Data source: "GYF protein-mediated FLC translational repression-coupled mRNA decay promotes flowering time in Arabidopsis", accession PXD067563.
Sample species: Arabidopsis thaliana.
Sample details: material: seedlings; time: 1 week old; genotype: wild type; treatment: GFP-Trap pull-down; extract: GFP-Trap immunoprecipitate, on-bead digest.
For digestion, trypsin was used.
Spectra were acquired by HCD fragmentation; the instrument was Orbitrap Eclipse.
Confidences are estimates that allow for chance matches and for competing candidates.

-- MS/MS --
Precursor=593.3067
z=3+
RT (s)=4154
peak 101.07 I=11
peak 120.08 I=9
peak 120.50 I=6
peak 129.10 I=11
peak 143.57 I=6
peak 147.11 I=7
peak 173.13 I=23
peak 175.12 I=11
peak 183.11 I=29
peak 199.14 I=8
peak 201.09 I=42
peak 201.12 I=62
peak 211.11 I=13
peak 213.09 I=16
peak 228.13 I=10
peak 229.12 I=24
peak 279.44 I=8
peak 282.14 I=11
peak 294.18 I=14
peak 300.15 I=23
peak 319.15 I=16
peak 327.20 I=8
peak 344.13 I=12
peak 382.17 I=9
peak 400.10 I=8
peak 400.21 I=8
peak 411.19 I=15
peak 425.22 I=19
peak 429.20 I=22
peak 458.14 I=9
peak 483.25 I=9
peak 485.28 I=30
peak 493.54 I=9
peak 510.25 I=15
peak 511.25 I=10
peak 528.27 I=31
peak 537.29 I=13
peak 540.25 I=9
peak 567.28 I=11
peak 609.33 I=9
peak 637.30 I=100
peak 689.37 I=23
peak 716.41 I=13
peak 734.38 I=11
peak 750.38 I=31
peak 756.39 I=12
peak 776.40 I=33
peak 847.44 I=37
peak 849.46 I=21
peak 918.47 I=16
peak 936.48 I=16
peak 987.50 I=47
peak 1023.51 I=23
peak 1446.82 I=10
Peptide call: EVAEVVQSSVLPDMFK
Match confidence: 0.99
Modified residues: none | Elemental formula: C79H128N18O26S | Precursor error: +0.8 ppm | Explained intensity: 63% | Bonds covered: 13 of 15 | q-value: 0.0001 | From protein: Aconitate hydratase 1 (ACO1, Q42560)
Identified fragments: imm(Q) = 101.07, imm(F) = 120.08, y1-H2O = 129.10, y1 = 147.11, int(VV) = 199.14, int(AE) = 201.09, a2 = 201.12, b2-H2O = 211.11, int(PD) = 213.09, int(VQ) = 228.13, b2 = 229.12, b3-H2O = 282.14, y2 = 294.18, b3 = 300.15, y5++ = 319.15, int(VVQ) = 327.20, int(PDM) = 344.13, b4-H2O = 411.19, y3 = 425.22, b4 = 429.20, b5-H2O = 510.25, b5 = 528.27, y4 = 540.25, y10-H2O++ = 567.28, b6-H2O = 609.33, y5 = 637.30, y6 = 750.38, y7 = 849.46, y8-H2O = 918.47, y8 = 936.48, y9 = 1023.51